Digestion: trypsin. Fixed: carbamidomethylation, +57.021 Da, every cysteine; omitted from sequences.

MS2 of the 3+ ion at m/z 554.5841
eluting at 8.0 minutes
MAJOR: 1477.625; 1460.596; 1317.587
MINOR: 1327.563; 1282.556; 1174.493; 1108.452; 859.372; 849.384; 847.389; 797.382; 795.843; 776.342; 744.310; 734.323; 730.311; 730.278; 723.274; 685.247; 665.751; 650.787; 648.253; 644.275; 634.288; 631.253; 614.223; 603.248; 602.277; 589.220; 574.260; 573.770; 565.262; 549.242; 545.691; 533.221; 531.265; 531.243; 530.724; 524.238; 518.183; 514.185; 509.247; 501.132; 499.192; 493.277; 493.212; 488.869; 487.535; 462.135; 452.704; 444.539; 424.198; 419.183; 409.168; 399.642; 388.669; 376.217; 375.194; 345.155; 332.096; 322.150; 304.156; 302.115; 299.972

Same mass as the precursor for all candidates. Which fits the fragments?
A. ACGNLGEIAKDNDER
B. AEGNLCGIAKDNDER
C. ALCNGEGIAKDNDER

The peptide is ALCNGEGIAKDNDER (C). The b and y ion matches total 9 for A, 9 for B and 14 for C.

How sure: secure
Fragment annotation:
y2+	304.156
int. CNG	332.096
b3+	345.155
y6++	388.669
y3+	419.183
y7++	424.198
y13+++	493.212
b5-NH3+	499.192
y9++	509.247
y4+	533.221
b11++	565.262
y10++	573.770
y11++	602.277
y5+	648.253
y12-NH3++	650.787
b7-NH3+	685.247
y13-H2O++	730.311
b14++	744.310
y6+	776.342
y14++	795.843
y7+	847.389
y12+	1317.587
y13-NH3+	1460.596
y13+	1477.625